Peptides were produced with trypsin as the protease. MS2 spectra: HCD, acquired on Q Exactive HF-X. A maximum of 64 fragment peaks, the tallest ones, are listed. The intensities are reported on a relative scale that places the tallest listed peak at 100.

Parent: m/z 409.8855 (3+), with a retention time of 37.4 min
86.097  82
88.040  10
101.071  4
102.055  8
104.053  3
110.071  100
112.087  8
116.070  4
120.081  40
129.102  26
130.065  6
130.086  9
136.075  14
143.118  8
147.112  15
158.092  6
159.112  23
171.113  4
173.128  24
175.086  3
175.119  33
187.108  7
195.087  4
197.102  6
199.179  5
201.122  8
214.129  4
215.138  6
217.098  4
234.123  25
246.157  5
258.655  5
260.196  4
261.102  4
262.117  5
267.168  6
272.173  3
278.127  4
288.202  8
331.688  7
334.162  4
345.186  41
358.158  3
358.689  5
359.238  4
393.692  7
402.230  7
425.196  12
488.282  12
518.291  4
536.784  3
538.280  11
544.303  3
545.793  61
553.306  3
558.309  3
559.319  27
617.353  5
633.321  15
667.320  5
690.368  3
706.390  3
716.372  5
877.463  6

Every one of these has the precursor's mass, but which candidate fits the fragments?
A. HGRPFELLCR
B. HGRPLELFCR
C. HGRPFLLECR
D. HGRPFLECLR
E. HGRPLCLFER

B

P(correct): 0.99
Marked peaks: y1 (175.119), y2 (278.127), y3 (425.196), y4 (538.280), y5 (667.320), y5 2+ (334.162), y7 (877.463), y9 2+ (545.793), b2 (195.087), b6 (690.368), b7 2+ (402.230), y1-NH3 (158.092), y2-NH3 (261.102), y9-H2O 2+ (536.784), b5-NH3 (544.303), GR internal (214.129), immonium L/I (86.097), immonium E (102.055), immonium H (110.071), immonium R-NH3 (112.087), immonium F (120.081)